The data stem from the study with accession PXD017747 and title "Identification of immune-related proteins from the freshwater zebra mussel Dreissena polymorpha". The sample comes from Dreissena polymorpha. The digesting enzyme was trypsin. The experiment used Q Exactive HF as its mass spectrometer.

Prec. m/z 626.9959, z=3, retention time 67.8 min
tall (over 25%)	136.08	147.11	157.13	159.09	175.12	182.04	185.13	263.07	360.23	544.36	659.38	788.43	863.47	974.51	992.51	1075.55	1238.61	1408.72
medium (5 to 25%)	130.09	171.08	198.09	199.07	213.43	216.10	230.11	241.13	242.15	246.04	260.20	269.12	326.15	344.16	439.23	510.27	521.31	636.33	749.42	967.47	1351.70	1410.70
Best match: IAGGTAGLYTWEDAIGKR
Confidence in the match: 99%
Formula: C84H131N23O26 | Theoretical neutral mass: 1877.9636 Da | Mass error: +1.2 ppm | Share of listed intensity explained: 64% | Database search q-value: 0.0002 | Protein: Uncharacterized protein (DPMN_029311, A0A9D4RH05) | Residues: 396-413 | Observed mass: 1877.966 Da
Marked peaks: 136.08: immonium Y; 157.13: a2; 159.09: immonium W; 175.12: y1; 185.13: b2; 198.09: GGT-H2O internal; 216.10: GGT internal; 230.11: GTA internal; 242.15: b3; 360.23: y3; 510.27: b7-H2O; 544.36: y5; 659.38: y6; 788.43: y7; 974.51: y8; 1075.55: y9; 1238.61: y10; 1351.70: y11; 1408.72: y12